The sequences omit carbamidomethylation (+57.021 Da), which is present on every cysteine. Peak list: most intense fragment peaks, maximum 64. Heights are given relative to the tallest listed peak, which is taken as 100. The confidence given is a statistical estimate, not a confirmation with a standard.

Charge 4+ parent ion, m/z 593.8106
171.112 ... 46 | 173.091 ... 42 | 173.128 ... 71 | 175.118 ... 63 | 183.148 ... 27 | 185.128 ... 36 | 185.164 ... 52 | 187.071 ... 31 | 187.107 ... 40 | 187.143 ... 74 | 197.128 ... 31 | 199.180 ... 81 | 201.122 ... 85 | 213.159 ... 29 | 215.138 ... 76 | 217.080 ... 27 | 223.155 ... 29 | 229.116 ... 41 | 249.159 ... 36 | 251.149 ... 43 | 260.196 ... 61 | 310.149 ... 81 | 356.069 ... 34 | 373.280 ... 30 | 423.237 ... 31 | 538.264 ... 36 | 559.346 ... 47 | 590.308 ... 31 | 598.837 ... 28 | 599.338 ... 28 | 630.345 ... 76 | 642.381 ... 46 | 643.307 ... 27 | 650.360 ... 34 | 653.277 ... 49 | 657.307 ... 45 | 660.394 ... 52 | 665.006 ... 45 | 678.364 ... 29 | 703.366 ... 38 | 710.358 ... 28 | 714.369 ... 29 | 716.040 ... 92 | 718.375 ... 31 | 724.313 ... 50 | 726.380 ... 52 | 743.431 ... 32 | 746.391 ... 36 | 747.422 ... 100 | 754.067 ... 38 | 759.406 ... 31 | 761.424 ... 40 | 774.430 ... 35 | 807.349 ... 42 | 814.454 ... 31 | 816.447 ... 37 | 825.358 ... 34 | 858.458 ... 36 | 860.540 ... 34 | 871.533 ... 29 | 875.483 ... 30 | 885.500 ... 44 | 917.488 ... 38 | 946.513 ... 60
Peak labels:
* 260.196 = y2 +LK
* 373.280 = y3 +L
* 187.143 = y3++
* 559.346 = y5 +AD
* 660.394 = y6 +T
* 747.422 = y7 +S
* 875.483 = y8 +Q
* 946.513 = y9 +A
* 598.837 = y11++ +HL
* 774.430 = y14++ +LTH
* 173.091 = b2 +TA
* 310.149 = b3 +H
* 423.237 = b4 +L
* 538.264 = b5 +D
* 653.277 = b6 +D
* 724.313 = b7 +A
* 825.358 = b8 +T
* 657.307 = b12++
* 642.381 = y6-H2O
* 858.458 = y8-NH3
* 816.447 = y15-NH3++
* 807.349 = b8-H2O
* 599.338 = y11++ iso1
What it could be:
1. TAHLDDATLTHHLAQSTADLLK (99%)
Molecular formula: C102H166N30O35
Calculated mass: 2371.2132 Da
Precursor mass error: +0.0 ppm
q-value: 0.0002
Residues whose order the peaks leave open: T1-A2, L9-H11, A18-D19, L21-K22

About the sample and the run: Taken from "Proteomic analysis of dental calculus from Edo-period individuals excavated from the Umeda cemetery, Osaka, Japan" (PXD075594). Experimental condition: organism: Homo sapiens; material: dental calculus (archaeological). Protease: trypsin. Fragmentation was carried out by HCD, with Q Exactive Plus as the instrument.